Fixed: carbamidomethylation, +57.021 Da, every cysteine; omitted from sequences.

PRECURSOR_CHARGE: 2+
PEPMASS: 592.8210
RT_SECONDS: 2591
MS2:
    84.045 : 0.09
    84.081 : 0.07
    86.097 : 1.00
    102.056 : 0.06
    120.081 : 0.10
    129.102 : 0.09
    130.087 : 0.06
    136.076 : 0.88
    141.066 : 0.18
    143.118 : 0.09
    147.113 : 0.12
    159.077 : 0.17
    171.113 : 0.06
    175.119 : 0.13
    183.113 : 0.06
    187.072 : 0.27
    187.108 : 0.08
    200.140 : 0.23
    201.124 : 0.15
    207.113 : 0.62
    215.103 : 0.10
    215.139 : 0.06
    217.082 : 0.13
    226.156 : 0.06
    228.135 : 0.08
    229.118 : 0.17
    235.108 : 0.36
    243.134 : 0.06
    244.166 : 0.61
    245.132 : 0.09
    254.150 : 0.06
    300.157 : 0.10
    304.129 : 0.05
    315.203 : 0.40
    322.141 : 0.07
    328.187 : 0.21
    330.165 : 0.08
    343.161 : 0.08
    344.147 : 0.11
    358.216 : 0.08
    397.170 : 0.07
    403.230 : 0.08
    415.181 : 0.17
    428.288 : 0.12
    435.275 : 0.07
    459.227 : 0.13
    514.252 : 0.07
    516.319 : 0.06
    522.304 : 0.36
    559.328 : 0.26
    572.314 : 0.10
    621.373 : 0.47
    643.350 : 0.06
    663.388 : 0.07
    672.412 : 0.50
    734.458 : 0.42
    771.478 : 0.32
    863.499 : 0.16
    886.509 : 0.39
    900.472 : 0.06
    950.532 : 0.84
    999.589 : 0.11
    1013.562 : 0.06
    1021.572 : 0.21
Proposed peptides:
- YASELVSFIR	99%
Modifications: none
Calculated monoisotopic mass: 1183.6237 Da
Matched intensity: 53%
Bonds covered: 8 of 9
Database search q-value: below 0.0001
Measured neutral mass: 1183.627 Da
Interpreted peaks: 84.045 (imm E-H2O); 86.097 (imm L/I); 102.056 (imm E); 120.081 (imm F); 136.076 (imm Y); 141.066 (int(AS-H2O)); 159.077 (int(AS)); 175.119 (y1); 187.108 (int(VS)); 207.113 (a2); 215.139 (int(EL-CO)); 217.082 (int(SE)); 235.108 (b2); 243.134 (int(EL)); 304.129 (b3-H2O); 322.141 (b3); 330.165 (int(SEL)); 435.275 (y3); 522.304 (y4); 621.373 (y5); 734.458 (y6); 863.499 (y7); 950.532 (y8); 1021.572 (y9)
Likely also present: ADLDVIMIAPK (2+, m/z 593.33): 147.113 (y1); 187.072 (b2); 244.166 (y2); 300.157 (b3); 315.203 (y3); 415.181 (b4); 428.288 (y4); 514.252 (b5); 559.328 (y5); 672.412 (y6); 771.478 (y7); 886.509 (y8); 999.589 (y9)

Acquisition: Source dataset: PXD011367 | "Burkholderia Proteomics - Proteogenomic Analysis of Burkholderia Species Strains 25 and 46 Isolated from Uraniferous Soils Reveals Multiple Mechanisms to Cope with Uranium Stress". The sample derives from Burkholderia sp. H5.7(2011). Sample conditions: strain: SRS-46; genome: SAMN08567954; material: cells; treatment: untreated (no uranium); dose: 0 µM uranium; time: 1 day; medium: 4 M medium with 0.04% yeast extract. Cleavage enzyme: trypsin. Spectrometer: Q Exactive.